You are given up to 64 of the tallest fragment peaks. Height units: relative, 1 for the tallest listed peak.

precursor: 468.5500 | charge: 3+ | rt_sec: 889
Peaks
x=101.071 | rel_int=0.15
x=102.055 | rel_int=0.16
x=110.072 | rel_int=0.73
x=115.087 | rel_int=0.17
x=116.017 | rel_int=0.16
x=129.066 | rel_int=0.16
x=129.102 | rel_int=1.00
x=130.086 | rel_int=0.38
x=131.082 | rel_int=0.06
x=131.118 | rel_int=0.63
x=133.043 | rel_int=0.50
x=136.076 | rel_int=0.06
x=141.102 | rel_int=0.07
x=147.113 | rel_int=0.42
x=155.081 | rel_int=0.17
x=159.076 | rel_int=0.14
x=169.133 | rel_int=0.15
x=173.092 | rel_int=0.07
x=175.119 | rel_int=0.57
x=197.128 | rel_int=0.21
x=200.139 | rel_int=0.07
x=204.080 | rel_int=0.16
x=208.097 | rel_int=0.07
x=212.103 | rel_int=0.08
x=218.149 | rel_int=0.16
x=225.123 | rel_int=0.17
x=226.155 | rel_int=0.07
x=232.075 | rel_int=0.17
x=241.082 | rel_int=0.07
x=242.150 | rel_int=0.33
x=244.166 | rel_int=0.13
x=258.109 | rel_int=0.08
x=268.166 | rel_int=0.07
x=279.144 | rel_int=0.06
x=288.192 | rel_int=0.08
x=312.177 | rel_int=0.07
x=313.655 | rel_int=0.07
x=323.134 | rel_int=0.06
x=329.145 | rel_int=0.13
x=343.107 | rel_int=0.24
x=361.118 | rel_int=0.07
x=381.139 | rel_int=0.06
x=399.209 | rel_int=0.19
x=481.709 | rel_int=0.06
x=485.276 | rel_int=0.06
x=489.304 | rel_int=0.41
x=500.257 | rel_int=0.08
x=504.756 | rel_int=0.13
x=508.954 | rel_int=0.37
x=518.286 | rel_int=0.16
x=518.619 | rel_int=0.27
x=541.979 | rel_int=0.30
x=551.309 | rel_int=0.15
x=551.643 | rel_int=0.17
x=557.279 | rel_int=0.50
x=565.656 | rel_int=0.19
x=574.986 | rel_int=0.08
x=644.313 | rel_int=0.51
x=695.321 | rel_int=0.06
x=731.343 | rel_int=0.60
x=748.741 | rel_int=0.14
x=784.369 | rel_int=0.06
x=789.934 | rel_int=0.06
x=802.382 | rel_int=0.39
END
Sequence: LQEAC(cam)ASSGTSHR
Confidence: high
Could also be: -
Elemental formula: C54H90N20O22S
Precursor error: +1.6 ppm
Bonds covered: 10 of 12
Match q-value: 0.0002
Stretches of unproven order: L1-Q2, E3-A4
Fragment ions: 101.071 imm Q; 102.055 imm E; 110.072 imm H; 133.043 imm C(cam); 175.119 y1; 225.123 b2-NH3; 242.150 b2; 279.144 y5^2+; 312.177 y2; 313.655 y6-H2O^2+; 329.145 internal QEA; 343.107 internal EAC(cam)-H2O; 361.118 internal EAC(cam); 399.209 y3; 481.709 y9^2+; 500.257 y4; 557.279 y5; 644.313 y6; 731.343 y7; 784.369 y8-H2O; 802.382 y8

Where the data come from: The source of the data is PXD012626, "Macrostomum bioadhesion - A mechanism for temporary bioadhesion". Species: Macrostomum lignano. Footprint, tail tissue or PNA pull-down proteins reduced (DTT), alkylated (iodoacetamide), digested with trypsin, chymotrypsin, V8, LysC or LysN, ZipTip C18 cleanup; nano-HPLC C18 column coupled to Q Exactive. Recorded for this sample: strain: DV1; material: tail tissue; extract: deglycosylated. The digestion used trypsin. Recorded with HCD fragmentation (instrument: Q Exactive).